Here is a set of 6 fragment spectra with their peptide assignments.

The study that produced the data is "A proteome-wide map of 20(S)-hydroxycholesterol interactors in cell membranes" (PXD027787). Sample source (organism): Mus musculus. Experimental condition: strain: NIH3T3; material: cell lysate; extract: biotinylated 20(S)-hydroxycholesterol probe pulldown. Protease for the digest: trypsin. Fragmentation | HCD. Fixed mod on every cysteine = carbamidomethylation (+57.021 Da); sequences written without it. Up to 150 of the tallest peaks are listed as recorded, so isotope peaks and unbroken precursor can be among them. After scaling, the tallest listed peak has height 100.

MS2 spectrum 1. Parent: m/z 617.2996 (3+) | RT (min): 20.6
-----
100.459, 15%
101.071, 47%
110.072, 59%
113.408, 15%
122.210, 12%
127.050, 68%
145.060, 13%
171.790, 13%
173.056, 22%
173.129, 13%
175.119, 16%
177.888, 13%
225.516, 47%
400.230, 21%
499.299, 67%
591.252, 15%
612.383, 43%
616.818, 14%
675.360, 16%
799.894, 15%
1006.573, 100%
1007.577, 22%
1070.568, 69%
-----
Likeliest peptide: GDQENVHPDVM(ox)LVQPR
Conf.: fairly confident
Observed mass: 1848.877 Da
Peak identities: 101.071 (imm(Q)); 110.072 (imm(H)); 145.060 (a2+); 173.056 (b2+); 175.119 (y1+); 400.230 (y3+); 499.299 (y4+); 612.383 (y5+); 1006.573 (y9-CH4SO+); 1007.577 (y9-CH4SO+ 13C); 1070.568 (y9+)

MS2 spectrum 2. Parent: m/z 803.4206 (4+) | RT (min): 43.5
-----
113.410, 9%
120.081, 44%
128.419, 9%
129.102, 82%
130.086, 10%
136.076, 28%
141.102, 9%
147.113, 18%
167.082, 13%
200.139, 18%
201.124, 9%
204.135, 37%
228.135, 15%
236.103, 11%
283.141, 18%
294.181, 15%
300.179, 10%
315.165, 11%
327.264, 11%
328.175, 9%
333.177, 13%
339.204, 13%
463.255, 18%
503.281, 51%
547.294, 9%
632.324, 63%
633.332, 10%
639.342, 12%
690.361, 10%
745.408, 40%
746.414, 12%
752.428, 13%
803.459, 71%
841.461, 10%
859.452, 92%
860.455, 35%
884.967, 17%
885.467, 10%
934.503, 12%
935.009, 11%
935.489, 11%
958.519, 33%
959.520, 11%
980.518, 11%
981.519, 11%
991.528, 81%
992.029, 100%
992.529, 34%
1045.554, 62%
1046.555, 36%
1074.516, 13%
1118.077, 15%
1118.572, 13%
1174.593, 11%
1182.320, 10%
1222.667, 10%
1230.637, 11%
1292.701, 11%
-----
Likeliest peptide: GDKPGLAIGGNIQAPHLEVNPSSVNIEGLEGK
Conf.: confident
Observed mass: 3209.653 Da
Peak identities: 129.102 (y1-H2O+); 130.086 (y1-NH3+); 147.113 (y1+); 200.139 (internal NI-CO); 204.135 (y2+); 228.135 (internal NI); 283.141 (b3-H2O+); 315.165 (y3-H2O+); 333.177 (y3+); 339.204 (internal PGLA); 503.281 (y5+); 632.324 (y6+); 633.332 (y6+ 13C); 639.342 (b7+); 690.361 (internal PHLEVN); 745.408 (y7+); 746.414 (y7+ 13C); 752.428 (b8+); 859.452 (y8+); 860.455 (y8+ 13C); 884.967 (b18++); 885.467 (b18++ 13C); 934.503 (b19++); 935.009 (b19++ 13C); 958.519 (y9+); 959.520 (y9+ 13C); 980.518 (b11+); 981.519 (b11+ 13C); 991.528 (b20++); 992.029 (b20++ 13C); 992.529 (b20++ 13C2); 1045.554 (y10+); 1046.555 (y10+ 13C); 1118.077 (b23-H2O++); 1118.572 (b23-H2O++ 13C); 1292.701 (b14+)

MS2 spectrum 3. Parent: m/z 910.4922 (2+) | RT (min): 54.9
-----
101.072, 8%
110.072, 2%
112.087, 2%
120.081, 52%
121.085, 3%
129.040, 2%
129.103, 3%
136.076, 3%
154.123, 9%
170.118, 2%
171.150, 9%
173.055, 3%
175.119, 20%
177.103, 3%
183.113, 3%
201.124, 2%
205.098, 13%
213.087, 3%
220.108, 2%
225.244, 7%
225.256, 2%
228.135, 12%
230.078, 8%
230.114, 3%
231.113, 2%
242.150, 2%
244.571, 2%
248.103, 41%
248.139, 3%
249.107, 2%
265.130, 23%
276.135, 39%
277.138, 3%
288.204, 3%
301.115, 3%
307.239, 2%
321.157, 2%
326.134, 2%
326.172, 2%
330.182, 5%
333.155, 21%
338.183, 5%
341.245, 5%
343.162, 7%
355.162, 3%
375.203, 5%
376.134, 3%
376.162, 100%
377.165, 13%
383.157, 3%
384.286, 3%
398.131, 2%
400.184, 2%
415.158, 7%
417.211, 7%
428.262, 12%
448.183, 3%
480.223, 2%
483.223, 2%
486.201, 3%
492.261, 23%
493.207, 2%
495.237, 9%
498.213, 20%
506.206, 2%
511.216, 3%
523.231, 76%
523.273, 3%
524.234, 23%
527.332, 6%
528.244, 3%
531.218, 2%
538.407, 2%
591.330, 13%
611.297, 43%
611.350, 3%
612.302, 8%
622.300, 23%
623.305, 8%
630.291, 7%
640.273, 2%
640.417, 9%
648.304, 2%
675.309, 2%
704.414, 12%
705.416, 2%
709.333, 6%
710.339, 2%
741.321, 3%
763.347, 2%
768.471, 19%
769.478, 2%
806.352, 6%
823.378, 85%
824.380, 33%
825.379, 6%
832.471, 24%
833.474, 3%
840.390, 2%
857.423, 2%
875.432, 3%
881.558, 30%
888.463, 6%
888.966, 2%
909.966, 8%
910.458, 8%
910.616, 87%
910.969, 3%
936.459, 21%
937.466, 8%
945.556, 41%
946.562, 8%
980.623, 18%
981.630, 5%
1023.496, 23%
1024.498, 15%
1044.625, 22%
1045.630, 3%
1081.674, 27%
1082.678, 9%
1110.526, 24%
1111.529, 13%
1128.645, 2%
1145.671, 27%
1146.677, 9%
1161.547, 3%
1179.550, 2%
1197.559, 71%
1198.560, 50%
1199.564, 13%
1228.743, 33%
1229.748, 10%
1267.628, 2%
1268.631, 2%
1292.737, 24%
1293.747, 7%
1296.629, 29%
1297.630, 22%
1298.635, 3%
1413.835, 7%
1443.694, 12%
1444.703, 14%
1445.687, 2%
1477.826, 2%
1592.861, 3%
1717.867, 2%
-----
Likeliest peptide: LNDGQFTVIQLVGM(ox)LR
Conf.: confident
Observed mass: 1818.970 Da
Peak identities: 101.072 (imm(Q)); 112.087 (imm(R-NH3)); 120.081 (imm(F)); 121.085 (imm(F) 13C); 175.119 (y1+); 228.135 (b2+); 288.204 (y2+); 301.115 (internal DGQ); 326.134 (b3-NH3+); 333.155 (internal GQF); 343.162 (b3+); 383.157 (b4-NH3+); 400.184 (b4+); 415.158 (internal NDGQ); 428.262 (y4-CH4SO+); 448.183 (internal DGQF); 492.261 (y4+); 511.216 (b5-NH3+); 527.332 (y5-CH4SO+); 528.244 (b5+); 591.330 (y5+); 640.417 (y6-CH4SO+); 675.309 (b6+); 704.414 (y6+); 705.416 (y6+ 13C); 768.471 (y7-CH4SO+); 769.478 (y7-CH4SO+ 13C); 832.471 (y7+); 833.474 (y7+ 13C); 857.423 (b8-H2O+); 875.432 (b8+); 881.558 (y8-CH4SO+); 945.556 (y8+); 946.562 (y8+ 13C); 980.623 (y9-CH4SO+); 981.630 (y9-CH4SO+ 13C); 1044.625 (y9+); 1045.630 (y9+ 13C); 1081.674 (y10-CH4SO+); 1082.678 (y10-CH4SO+ 13C); 1128.645 (y10-NH3+); 1145.671 (y10+); 1146.677 (y10+ 13C); 1228.743 (y11-CH4SO+); 1229.748 (y11-CH4SO+ 13C); 1292.737 (y11+); 1293.747 (y11+ 13C); 1477.826 (y13+); 1592.861 (y14+)

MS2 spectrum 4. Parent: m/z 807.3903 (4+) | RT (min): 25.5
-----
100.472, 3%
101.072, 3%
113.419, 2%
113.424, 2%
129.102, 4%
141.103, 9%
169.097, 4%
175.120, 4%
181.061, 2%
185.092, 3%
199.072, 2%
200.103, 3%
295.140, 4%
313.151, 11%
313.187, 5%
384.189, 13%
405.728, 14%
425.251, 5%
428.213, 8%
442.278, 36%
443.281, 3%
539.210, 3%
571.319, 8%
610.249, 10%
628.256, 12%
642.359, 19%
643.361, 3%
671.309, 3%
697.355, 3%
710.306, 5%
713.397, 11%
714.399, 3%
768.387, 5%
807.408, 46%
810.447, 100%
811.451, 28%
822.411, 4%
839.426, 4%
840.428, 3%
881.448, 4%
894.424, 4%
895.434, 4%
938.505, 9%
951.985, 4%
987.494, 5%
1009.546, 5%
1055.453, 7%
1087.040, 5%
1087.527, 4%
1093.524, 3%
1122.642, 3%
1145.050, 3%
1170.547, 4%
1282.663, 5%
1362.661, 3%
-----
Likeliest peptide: EDPSQAPSKDPTAAALNGGHCLAQPAAEPGLR
Conf.: fairly confident
Observed mass: 3225.532 Da
Peak identities: 101.072 (imm(Q)); 141.103 (internal AP-CO); 169.097 (internal AP); 175.120 (y1+); 185.092 (internal PS); 200.103 (internal QA); 295.140 (internal PSQ-H2O); 313.151 (internal PSQ); 313.187 (internal PSK); 384.189 (internal PSQA); 405.728 (y8++); 425.251 (y4-NH3+); 428.213 (internal PSKD); 442.278 (y4+); 443.281 (y4+ 13C); 539.210 (b5-H2O+); 571.319 (y5+); 610.249 (b6-H2O+); 628.256 (b6+); 642.359 (y6+); 643.361 (y6+ 13C); 713.397 (y7+); 714.399 (y7+ 13C); 810.447 (y8+); 811.451 (y8+ 13C); 938.505 (y9+); 951.985 (y19++); 987.494 (y20++); 1009.546 (y10+); 1055.453 (b10+); 1122.642 (y11+); 1145.050 (b23++); 1282.663 (y12+)

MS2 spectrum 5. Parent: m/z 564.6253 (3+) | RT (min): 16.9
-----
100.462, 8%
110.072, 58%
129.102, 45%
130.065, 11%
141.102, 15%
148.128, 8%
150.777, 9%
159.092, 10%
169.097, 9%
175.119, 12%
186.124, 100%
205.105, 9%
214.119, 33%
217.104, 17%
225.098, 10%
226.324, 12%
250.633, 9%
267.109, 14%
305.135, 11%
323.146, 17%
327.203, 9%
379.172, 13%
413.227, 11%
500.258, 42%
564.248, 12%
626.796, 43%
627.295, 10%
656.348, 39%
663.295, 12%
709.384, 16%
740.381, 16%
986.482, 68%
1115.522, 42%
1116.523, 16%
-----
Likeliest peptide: NVIIHEGSWGVSHTR
Conf.: confident
Observed mass: 1690.854 Da
Peak identities: 110.072 (imm(H)); 159.092 (imm(W)); 175.119 (y1+); 186.124 (a2+); 214.119 (b2+); 225.098 (internal SH); 250.633 (y4++); 267.109 (internal HE); 327.203 (b3+); 413.227 (y3+); 500.258 (y4+); 626.796 (y11++); 627.295 (y11++ 13C); 656.348 (y6+); 986.482 (y9+); 1115.522 (y10+); 1116.523 (y10+ 13C)

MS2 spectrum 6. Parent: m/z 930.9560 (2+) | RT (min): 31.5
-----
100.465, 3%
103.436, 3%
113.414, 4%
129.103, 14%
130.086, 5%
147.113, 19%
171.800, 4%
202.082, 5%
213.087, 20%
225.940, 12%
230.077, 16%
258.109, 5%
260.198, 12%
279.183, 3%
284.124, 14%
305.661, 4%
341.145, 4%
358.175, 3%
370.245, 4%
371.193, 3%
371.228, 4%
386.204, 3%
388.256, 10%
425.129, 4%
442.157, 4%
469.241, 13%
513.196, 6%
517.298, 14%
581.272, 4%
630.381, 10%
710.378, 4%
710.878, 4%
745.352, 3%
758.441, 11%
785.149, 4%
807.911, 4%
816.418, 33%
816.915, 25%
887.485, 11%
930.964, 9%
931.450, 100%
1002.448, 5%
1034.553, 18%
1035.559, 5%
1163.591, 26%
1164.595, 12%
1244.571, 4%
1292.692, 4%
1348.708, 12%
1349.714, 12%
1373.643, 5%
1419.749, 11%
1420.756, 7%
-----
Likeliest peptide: NDPDAGKEFEQIEQLK
Conf.: confident
Observed mass: 1859.897 Da
Peak identities: 129.103 (y1-H2O+); 130.086 (y1-NH3+); 147.113 (y1+); 202.082 (a2+); 213.087 (internal DP); 230.077 (b2+); 258.109 (internal EQ); 260.198 (y2+); 284.124 (internal PDA); 341.145 (internal PDAG); 370.245 (y3-H2O+); 371.193 (internal EQI); 371.228 (y3-NH3+); 386.204 (internal AGKE); 388.256 (y3+); 425.129 (b4-NH3+); 442.157 (b4+); 469.241 (internal PDAGK); 513.196 (b5+); 517.298 (y4+); 630.381 (y5+); 710.378 (y12++); 710.878 (y12++ 13C); 758.441 (y6+); 807.911 (y14-NH3++); 816.418 (y14++); 816.915 (y14++ 13C); 887.485 (y7+); 1034.553 (y8+); 1035.559 (y8+ 13C); 1163.591 (y9+); 1164.595 (y9+ 13C); 1348.708 (y11+); 1349.714 (y11+ 13C); 1419.749 (y12+); 1420.756 (y12+ 13C)